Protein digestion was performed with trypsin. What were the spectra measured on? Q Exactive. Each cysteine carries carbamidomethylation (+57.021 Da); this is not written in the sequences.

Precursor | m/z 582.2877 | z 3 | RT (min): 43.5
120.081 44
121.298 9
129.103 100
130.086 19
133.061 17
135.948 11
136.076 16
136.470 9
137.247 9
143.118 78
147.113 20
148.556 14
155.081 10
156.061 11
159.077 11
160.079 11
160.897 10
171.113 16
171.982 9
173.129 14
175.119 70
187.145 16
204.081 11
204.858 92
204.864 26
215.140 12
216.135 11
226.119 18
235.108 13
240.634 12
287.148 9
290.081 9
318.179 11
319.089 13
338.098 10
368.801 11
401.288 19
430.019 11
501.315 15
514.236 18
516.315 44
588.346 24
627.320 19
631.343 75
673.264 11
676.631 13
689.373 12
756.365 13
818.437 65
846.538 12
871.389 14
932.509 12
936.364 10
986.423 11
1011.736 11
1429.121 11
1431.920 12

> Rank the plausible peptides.
QRDNLEDDKDDLIR 99%

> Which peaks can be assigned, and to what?
175.119  y1
401.288  y3
514.236  b4
516.315  y4
627.320  b5
631.343  y5
756.365  b6
871.389  b7
986.423  b8

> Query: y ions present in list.
y1, y3, y4 and y5.

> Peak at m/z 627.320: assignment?
What appears at m/z 627.320 is b5, namely the first 5 residues (QRDNL), charge 1+.

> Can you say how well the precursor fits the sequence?
From the calculated m/z, 582.2869, an error of +1.4 ppm follows.